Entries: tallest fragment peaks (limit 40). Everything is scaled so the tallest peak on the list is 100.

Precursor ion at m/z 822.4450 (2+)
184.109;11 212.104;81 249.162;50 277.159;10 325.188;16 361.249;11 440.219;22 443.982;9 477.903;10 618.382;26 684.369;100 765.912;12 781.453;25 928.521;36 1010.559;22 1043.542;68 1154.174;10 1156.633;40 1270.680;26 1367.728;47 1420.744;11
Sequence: LYPNIDFYSGITLK
Match probability: 99%
Modifications: none
Calculated mass: 1642.8607 Da
Error: +9.0 ppm
Explained intensity: 90%
Bonds covered: 9 of 13
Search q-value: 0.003
Stretches of unproven order: S9-I11, T12-K14
Peak identities: {"184.109": "int(PN-CO)", "212.104": "int(PN)", "249.162": "a2", "277.159": "b2", "325.188": "int(PNI)", "361.249": "y3", "440.219": "int(PNID)", "618.382": "y6", "684.369": "y12++", "765.912": "y13++", "781.453": "y7", "928.521": "y8", "1043.542": "y9", "1156.633": "y10", "1270.680": "y11", "1367.728": "y12"}

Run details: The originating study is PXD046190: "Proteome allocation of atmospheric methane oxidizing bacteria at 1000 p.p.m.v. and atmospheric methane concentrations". The study covers Methylocystis rosea SV97 and Methylocapsa palsarum. Experimental condition: strain: MG08; material: cells from filter culture. The protein sample was treated with trypsin for digestion. Spectra were acquired by HCD fragmentation; the instrument was Orbitrap Exploris 480.